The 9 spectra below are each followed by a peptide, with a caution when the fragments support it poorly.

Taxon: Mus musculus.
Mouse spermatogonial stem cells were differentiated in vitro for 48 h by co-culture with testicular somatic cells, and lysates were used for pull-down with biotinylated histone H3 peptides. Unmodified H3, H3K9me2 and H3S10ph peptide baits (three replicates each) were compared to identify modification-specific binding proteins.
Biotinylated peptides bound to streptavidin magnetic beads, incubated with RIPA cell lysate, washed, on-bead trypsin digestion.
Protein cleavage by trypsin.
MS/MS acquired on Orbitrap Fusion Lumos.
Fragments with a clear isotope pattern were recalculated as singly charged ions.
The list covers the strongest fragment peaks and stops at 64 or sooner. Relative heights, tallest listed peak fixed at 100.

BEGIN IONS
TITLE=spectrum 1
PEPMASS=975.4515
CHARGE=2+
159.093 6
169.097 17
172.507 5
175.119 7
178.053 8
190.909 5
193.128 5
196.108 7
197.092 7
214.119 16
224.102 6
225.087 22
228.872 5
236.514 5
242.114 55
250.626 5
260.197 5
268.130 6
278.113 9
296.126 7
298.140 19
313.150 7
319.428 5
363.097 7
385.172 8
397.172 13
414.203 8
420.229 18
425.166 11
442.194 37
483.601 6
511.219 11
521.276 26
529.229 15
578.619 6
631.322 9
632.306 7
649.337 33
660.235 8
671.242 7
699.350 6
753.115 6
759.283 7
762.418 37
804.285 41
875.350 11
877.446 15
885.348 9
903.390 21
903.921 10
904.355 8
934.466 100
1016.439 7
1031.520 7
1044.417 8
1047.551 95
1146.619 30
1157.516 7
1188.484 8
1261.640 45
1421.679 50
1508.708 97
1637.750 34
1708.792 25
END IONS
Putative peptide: [Carbamidomethyl]-SPAESC[Carbamidomethyl]DVLGDIQTC[Carbamidomethyl]IK
Probability correct: 55%
Annotation: 934.466 (y(8)); 1508.708 (y(13)); 1047.551 (y(9)); 242.114 (b(2)); 1421.679 (y(12)); 1261.640 (y(11)); 804.285 (b(7)); 762.418 (y(6)); 442.194 (b(4)); 1637.750 (y(14)); 649.337 (y(5)); 1146.619 (y(10)); 521.276 (y(4)); 1708.792 (y(15)); 298.140 (int(PAE)); 420.229 (y(3)); 169.097 (int(PA)); 214.119 (a(2)); 877.446 (y(7)); 529.229 (b(5)); 511.219 (b(5)-H2O); 631.322 (y(11)^2); 885.348 (b(8)-H2O); 1188.484 (b(11)); 385.172 (int(PAES)); 1016.439 (b(9)); 671.242 (b(6)-H2O); 632.306 (y(5)-NH3); 313.150 (b(3)); 363.097 (int(SC[Carbamidomethyl]D)); 224.102 (b(2)-H2O); 260.197 (y(2))

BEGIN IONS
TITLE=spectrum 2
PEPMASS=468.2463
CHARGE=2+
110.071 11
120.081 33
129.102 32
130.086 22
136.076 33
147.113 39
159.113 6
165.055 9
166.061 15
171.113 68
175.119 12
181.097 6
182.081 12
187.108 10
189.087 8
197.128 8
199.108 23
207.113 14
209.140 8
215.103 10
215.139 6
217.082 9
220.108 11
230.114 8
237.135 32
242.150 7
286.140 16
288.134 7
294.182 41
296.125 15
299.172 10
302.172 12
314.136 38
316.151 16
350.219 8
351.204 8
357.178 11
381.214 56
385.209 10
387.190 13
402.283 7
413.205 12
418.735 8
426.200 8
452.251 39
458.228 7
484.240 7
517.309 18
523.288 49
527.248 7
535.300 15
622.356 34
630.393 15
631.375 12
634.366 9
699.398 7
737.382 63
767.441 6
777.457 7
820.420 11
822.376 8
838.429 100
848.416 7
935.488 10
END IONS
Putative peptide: PTDVAASFK
Probability correct: 99%
Intensity explained: 69% | Bonds covered: 8 of 8
Annotation: 838.429 (y(8)); 171.113 (a(2)); 737.382 (y(7)); 381.214 (y(3)); 523.288 (y(5)); 294.182 (y(2)); 452.251 (y(4)); 147.113 (y(1)); 314.136 (b(3)); 622.356 (y(6)); 120.081 (Imm-F); 129.102 (y(1)-H2O); 199.108 (b(2)); 130.086 (y(1)-NH3); 316.151 (int(TDV)); 286.140 (a(3)); 296.125 (b(3)-H2O); 387.190 (int(TDVA)); 413.205 (b(4)); 820.420 (y(8)-H2O); 357.178 (int(DVAA)); 215.103 (int(DV)); 935.488 (precursor); 385.209 (a(4)); 187.108 (int(DV-CO)); 217.082 (int(TD)); 189.087 (int(TD-CO)); 230.114 (int(AAS)); 242.150 (int(VAA)); 484.240 (b(5)); 181.097 (b(2)-H2O)

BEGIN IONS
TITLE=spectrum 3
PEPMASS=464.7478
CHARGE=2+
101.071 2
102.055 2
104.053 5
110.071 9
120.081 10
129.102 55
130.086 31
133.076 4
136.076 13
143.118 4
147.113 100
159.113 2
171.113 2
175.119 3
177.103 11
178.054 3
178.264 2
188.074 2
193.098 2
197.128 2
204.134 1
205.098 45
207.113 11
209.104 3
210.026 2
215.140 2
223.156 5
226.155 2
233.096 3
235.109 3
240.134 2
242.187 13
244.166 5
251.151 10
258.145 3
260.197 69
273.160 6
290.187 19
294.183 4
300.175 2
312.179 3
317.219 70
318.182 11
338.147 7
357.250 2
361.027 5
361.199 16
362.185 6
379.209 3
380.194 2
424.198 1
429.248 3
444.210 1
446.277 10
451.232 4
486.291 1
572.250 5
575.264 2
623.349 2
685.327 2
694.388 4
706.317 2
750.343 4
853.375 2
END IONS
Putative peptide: AYAHELPK
Probability correct: 99%
Intensity explained: 42% | Bonds covered: 6 of 7
Annotation: 147.113 (y(1)); 129.102 (y(1)-H2O); 130.086 (y(1)-NH3); 136.076 (Imm-Y); 207.113 (a(2)); 110.071 (Imm-H); 338.147 (int(AHE)); 362.185 (int(HEL-H2O)); 572.250 (b(5)); 244.166 (y(2)); 694.388 (y(6)); 451.232 (int(AHEL)); 312.179 (y(5)^2); 235.109 (b(2)); 380.194 (int(HEL)); 623.349 (y(5)); 226.155 (y(2)-H2O); 357.250 (y(3)); 685.327 (b(6)); 102.055 (Imm-E); 486.291 (y(4))

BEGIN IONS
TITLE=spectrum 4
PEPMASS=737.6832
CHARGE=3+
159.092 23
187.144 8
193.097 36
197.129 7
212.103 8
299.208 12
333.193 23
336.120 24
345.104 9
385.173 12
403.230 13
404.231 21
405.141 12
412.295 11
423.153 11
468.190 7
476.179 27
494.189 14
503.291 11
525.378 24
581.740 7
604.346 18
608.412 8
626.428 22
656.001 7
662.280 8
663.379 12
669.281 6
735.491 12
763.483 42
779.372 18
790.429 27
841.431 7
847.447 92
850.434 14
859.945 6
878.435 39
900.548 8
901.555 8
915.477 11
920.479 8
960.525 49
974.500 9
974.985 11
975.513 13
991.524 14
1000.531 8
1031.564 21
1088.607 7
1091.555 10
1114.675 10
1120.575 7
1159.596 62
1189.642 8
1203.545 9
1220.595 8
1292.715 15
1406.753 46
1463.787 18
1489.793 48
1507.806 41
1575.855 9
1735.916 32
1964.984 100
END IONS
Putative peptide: [Carbamidomethyl]-YDSAPATDGSGTALGWTVAWK
Probability correct: 70%
Annotation: 847.447 (y(7)); 960.525 (y(8)); 193.097 (a(1)); 476.179 (b(4)-H2O); 790.429 (y(6)); 336.120 (b(2)); 333.193 (y(2)); 159.092 (Imm-W); 1031.564 (y(9)); 404.231 (y(3)); 604.346 (y(5)); 850.434 (y(17)-H2O^2); 494.189 (b(4)); 405.141 (b(3)-H2O); 385.173 (int(PATD)); 423.153 (b(3)); 1189.642 (y(11)); 662.280 (b(6))

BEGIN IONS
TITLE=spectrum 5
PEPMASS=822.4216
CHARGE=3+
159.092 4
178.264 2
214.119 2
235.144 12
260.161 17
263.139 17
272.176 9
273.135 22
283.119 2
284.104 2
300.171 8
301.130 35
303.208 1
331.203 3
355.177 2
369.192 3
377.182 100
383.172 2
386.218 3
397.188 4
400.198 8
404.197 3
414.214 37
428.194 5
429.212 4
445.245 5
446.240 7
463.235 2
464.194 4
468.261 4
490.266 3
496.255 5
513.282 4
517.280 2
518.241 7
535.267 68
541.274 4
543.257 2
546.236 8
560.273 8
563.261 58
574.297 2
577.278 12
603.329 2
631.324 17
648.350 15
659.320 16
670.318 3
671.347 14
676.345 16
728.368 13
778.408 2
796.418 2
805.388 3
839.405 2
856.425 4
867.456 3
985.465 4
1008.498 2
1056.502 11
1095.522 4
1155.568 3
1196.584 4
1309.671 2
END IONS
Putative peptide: EPATGVQLAGSGQLVAEQGPPSTGGR picked at isotope +1
Probability correct: 90%
Intensity explained: 10% | Bonds covered: 10 of 25
Annotation: 671.347 (y(7)); 728.368 (y(8)); 1056.502 (y(11)); 856.425 (y(9)); 985.465 (y(10)); 1196.584 (b(13)); 1155.568 (y(12)); 867.456 (b(9)); 574.297 (y(6)); 839.405 (y(9)-NH3); 796.418 (b(8)); 1309.671 (b(14)); 778.408 (b(8)-H2O)

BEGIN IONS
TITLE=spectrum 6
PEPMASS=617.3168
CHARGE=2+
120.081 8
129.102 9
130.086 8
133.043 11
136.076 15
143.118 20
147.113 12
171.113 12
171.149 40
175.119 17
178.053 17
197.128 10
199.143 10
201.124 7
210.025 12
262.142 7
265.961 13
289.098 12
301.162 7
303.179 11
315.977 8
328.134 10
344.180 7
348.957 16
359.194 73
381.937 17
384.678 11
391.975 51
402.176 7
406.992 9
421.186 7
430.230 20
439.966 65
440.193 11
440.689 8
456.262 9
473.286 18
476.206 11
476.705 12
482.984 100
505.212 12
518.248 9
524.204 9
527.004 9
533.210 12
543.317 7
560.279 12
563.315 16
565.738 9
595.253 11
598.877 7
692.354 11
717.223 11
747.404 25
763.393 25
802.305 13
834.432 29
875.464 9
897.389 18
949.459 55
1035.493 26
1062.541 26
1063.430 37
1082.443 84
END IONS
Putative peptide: VVC[Carbamidomethyl]QGFLAPDK
Probability correct: 99%
Intensity explained: 23% | Bonds covered: 8 of 10
Annotation: 359.194 (y(3)); 171.149 (a(2)); 1035.493 (y(9)); 747.404 (y(7)); 430.230 (y(4)); 147.113 (y(1)); 133.043 (Imm-C(cam)); 199.143 (b(2)); 875.464 (y(8)); 518.248 (y(9)^2); 129.102 (y(1)-H2O); 120.081 (Imm-F); 130.086 (y(1)-NH3); 262.142 (y(2)); 543.317 (y(5))

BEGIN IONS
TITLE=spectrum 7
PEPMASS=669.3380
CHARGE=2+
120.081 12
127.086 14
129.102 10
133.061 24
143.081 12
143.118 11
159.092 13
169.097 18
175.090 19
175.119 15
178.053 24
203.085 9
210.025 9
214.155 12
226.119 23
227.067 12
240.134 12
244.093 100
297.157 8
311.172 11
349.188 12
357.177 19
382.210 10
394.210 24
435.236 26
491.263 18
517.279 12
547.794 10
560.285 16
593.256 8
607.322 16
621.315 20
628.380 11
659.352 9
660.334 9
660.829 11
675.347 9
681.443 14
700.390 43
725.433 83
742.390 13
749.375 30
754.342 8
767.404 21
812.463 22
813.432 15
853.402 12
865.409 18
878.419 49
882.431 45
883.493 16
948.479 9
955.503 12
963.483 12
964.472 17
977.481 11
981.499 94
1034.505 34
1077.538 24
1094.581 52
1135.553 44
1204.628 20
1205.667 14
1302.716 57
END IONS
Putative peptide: DQIVDLTVGNNK with a sodium ion in place of a proton (+21.982 Da) (unlocalised)
Probability correct: 90%
Annotation: 244.093 (b(2)); 981.499 (y(9)); 1094.581 (y(10)); 882.431 (y(8)); 1204.628 (y(11)-H2O); 357.177 (b(3)); 865.409 (y(8)-NH3); 964.472 (y(9)-NH3); 963.483 (b(9)); 227.067 (b(2)-NH3); 660.829 (precursor-NH3^2); 129.102 (y(1)-H2O); 547.794 (y(10)^2); 660.334 (precursor-H2O^2); 593.256 (b(5))

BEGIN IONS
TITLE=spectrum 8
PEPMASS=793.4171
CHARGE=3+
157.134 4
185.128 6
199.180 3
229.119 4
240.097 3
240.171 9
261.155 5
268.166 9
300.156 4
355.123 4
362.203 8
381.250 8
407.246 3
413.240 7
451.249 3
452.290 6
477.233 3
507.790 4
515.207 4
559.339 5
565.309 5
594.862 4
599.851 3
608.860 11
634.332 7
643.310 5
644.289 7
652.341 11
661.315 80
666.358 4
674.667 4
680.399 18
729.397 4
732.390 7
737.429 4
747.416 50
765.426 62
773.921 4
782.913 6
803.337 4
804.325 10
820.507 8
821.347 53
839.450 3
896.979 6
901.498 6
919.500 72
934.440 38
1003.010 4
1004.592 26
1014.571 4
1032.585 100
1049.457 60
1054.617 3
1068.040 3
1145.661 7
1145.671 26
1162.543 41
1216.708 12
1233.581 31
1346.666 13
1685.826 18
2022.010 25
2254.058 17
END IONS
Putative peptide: VGLHSASIPGILALDLC[Carbamidomethyl]PSDTNK
Probability correct: 99%
Intensity explained: 79% | Bonds covered: 13 of 22
Annotation: 1032.585 (b(11)); 661.315 (y(6)); 919.500 (b(10)); 765.426 (b(8)); 1049.457 (y(9)); 821.347 (y(7)); 747.416 (b(8)-H2O); 1162.543 (y(10)); 1233.581 (y(11)); 1145.671 (b(12)); 1004.592 (a(11)); 1346.666 (y(12)); 1216.708 (b(13)); 608.860 (b(13)^2); 652.341 (b(7)); 804.325 (y(7)-NH3); 268.166 (int(IPG)); 362.203 (y(3)); 381.250 (int(IPGI)); 644.289 (y(6)-NH3); 413.240 (int(LALD)); 634.332 (b(7)-H2O); 185.128 (int(LA)); 901.498 (b(10)-H2O); 452.290 (int(PGILA)); 261.155 (y(2)); 565.309 (b(6)); 643.310 (y(6)-H2O); 507.790 (b(11)-H2O^2); 300.156 (int(ALD)); 737.429 (a(8)); 229.119 (int(LD)); 1014.571 (b(11)-H2O); 157.134 (int(LA-CO)); 803.337 (y(7)-H2O); 515.207 (int(PSDTN)); 599.851 (b(13)-H2O^2); 477.233 (y(4)); 451.249 (b(10)-H2O^2)

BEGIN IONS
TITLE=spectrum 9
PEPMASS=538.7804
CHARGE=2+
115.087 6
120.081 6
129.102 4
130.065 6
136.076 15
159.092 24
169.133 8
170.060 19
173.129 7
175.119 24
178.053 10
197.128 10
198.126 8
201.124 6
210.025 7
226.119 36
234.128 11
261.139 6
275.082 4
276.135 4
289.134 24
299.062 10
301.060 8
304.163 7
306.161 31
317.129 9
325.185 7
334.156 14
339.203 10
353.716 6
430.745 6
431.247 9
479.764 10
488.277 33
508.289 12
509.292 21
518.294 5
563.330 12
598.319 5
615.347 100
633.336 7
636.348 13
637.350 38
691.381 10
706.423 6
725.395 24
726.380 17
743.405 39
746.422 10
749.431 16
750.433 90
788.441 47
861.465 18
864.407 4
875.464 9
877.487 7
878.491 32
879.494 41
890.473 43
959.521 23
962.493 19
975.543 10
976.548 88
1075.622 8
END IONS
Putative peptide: WFQPTIER
Probability correct: 99%
Intensity explained: 29% | Bonds covered: 6 of 7
Annotation: 615.347 (y(5)); 890.473 (y(7)); 743.405 (y(6)); 306.161 (a(2)); 725.395 (y(6)-H2O); 159.092 (Imm-W); 175.119 (y(1)); 726.380 (y(6)-NH3); 334.156 (b(2)); 304.163 (y(2)); 120.081 (Imm-F); 518.294 (y(4)); 598.319 (y(5)-NH3)